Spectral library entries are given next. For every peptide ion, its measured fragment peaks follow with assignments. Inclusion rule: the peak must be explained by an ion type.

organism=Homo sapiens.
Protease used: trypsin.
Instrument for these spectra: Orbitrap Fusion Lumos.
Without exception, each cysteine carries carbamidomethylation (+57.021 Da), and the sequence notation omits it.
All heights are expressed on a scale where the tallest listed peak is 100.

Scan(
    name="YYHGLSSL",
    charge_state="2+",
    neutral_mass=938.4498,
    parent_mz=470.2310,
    peaks=[(808.362,6.6,"b7"),(790.349,11.2,"b7-H2O"),(780.361,3.1,"a7"),(721.329,12.3,"b6"),(703.321,11.4,"b6-H2O"),(693.331,5.6,"a6"),(634.297,19.5,"b5"),(606.302,11.5,"a5"),(521.213,17.5,"b4"),(464.193,20.7,"b3"),(446.185,3.4,"b3-H2O"),(395.203,5.8,"int. HGLS"),(358.152,5.0,"int. YHG"),(308.171,9.5,"int. HGL"),(299.139,5.9,"a2"),(258.145,6.8,"int. GLS"),(219.134,26.6,"y2"),(201.123,100.0,"y2-H2O"),(136.075,34.3,"immonium Y"),(132.102,43.5,"y1"),(110.071,25.0,"immonium H")]
)
Certainty: 0.95

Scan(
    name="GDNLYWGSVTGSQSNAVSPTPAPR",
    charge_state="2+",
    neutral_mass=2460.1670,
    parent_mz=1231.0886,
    peaks=[(1899.918,46.0,"y19 isotope"),(1898.917,30.0,"y19"),(1713.849,91.8,"y18 isotope"),(1712.849,77.7,"y18"),(1568.823,33.3,"y16"),(1469.734,100.0,"y15"),(1368.686,72.7,"y14"),(1311.679,33.6,"y13"),(1224.631,19.1,"y12"),(1096.582,37.1,"y11"),(749.328,19.1,"b6"),(725.396,71.1,"y7"),(638.364,61.0,"y6"),(440.259,37.1,"y4"),(400.183,45.8,"b4"),(372.187,39.7,"a4"),(287.098,26.4,"b3"),(272.170,16.3,"y2")]
)
Certainty: 0.99

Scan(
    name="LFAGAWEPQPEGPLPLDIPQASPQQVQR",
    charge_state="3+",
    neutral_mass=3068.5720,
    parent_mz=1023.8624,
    peaks=[(1576.854,9.9,"y14"),(1493.719,6.0,"b14"),(1366.714,5.0,"y12"),(1283.618,6.5,"b12"),(1251.677,9.3,"y11"),(1204.110,4.9,"y22-NH3++"),(1138.594,100.0,"y10"),(1041.542,7.4,"y9"),(1000.492,8.9,"b9"),(913.485,25.3,"y8"),(842.444,21.3,"y7"),(775.375,12.5,"b7"),(755.416,23.6,"y6"),(646.331,5.3,"b6"),(569.800,16.6,"y10++"),(494.261,6.5,"int. PEGPL"),(439.258,5.1,"int. LPLD"),(384.187,4.2,"int. PQAS"),(326.171,31.0,"int. PLD"),(303.174,4.0,"y2"),(226.118,23.1,"int. PQ"),(211.144,4.9,"int. PL"),(183.150,7.0,"int. PL-CO"),(175.118,5.3,"y1"),(159.091,3.8,"immonium W")]
)
Certainty: 0.99